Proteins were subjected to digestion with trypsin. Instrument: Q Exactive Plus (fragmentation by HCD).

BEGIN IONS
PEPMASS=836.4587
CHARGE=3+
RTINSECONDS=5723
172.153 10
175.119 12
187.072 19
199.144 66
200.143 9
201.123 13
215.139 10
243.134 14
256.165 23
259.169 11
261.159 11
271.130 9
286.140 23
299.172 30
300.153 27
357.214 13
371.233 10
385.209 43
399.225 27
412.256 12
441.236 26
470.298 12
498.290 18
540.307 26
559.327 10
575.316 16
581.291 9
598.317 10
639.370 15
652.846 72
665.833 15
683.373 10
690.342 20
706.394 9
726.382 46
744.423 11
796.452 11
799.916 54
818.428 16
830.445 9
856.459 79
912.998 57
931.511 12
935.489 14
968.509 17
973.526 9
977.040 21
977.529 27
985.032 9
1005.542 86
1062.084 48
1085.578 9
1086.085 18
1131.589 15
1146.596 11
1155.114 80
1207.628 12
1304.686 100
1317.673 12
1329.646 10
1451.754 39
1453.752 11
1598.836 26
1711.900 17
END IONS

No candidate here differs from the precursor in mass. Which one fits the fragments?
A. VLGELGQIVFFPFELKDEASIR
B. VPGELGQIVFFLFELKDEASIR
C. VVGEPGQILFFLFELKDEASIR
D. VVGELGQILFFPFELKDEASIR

D = VVGELGQILFFPFELKDEASIR. For the b and y ions, the match counts are 13 for A, 6 for B, 12 for C and 25 for D.

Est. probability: 0.99
Ions assigned:
175.119 y1
187.072 int GE
199.144 b2
201.123 int SI
215.139 int EL-CO
243.134 int EL
256.165 b3
261.159 int LF
286.140 int VGE
299.172 int LGQ
300.153 int GEL
357.214 a4
385.209 b4
399.225 int VGEL
412.256 int LGQI
470.298 a5
498.290 b5
575.316 y5
652.846 y11 2+
683.373 b7
690.342 y6
726.382 y12 2+
796.452 b8
799.916 y13 2+
818.428 y7
830.445 prec-H2O 3+
856.459 y14 2+
912.998 y15 2+
931.511 y8
968.509 y16-NH3 2+
977.040 y16 2+
1005.542 y17 2+
1062.084 y18 2+
1146.596 y20-NH3 2+
1155.114 y20 2+
1207.628 y10
1304.686 y11
1451.754 y12
1598.836 y13
1711.900 y14